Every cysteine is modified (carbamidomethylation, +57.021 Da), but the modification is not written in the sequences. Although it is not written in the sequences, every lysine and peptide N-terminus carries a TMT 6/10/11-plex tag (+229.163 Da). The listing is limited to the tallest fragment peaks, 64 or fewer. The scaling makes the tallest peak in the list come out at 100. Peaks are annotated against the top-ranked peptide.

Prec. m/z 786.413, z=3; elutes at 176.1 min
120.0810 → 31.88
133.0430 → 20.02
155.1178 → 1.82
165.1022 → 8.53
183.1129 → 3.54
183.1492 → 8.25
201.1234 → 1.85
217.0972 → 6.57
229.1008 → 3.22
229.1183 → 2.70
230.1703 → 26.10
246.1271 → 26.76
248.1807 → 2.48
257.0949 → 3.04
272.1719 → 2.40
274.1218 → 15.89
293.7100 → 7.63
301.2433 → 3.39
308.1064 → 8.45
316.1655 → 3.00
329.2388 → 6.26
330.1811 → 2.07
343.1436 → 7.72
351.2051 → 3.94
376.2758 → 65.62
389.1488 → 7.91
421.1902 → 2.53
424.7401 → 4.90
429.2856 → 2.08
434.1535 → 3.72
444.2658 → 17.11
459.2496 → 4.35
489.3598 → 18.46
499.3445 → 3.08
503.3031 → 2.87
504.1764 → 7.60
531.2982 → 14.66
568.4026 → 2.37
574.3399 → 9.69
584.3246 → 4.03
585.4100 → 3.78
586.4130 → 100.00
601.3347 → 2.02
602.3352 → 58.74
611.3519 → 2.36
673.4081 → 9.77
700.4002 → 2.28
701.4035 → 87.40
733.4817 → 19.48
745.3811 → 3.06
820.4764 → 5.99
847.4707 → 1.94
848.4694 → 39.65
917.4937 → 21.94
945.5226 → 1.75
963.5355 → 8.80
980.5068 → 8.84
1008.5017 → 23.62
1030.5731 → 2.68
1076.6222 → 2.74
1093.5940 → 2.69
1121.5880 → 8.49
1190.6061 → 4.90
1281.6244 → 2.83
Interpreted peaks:
m/z 376.2758: y1 +K
m/z 489.3598: y2 +I
m/z 586.4130: y3 +P
m/z 293.7100: y3 2+
m/z 733.4817: y4 +F
m/z 963.5355: y6 +DD
m/z 1076.6222: y7 +L
m/z 329.2388: b1 +V
m/z 444.2658: b2 +D
m/z 531.2982: b3 +S
m/z 602.3352: b4 +A
m/z 701.4035: b5 +V
m/z 848.4694: b6 +F
m/z 1008.5017: b7 +C
m/z 1121.5880: b8 +L
m/z 1281.6244: b9 +C
m/z 568.4026: y3-H2O
m/z 945.5226: y6-H2O
m/z 584.3246: b4-H2O
m/z 301.2433: a1
m/z 503.3031: a3
m/z 574.3399: a4
m/z 673.4081: a5
m/z 820.4764: a6
m/z 980.5068: a7
m/z 1093.5940: a8
m/z 201.1234: internal LD-CO
m/z 229.1183: internal LD
m/z 246.1271: internal CL-CO
m/z 274.1218: internal CL
m/z 308.1064: internal FC
m/z 389.1488: internal CLD
m/z 421.1902: internal FCL
m/z 434.1535: internal CLC
m/z 504.1764: internal CLDD
m/z 120.0810: imm F
m/z 133.0430: imm C(cam)
m/z 230.1703: intact tag
Proposed peptide: VDSAVFCLCLDDFPIK
Certainty: 99%
Other contenders: none found
Modifications: only the fixed ones | Elemental formula: C101[13C]8H171N21[15N]2O30S2 | Matched intensity: 86% | Protein's organism: Homo sapiens

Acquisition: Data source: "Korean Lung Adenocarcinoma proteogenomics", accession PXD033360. This sample is of Homo sapiens origin. Experimental condition: material: lung tissue; clinical group: never-smoker lung adenocarcinoma without EGFR or ALK alteration; extract: tryptic peptides, high-pH reversed-phase fraction, global proteome; fraction: 6. Digest: trypsin. Fragmentation: HCD; instrument: Q Exactive.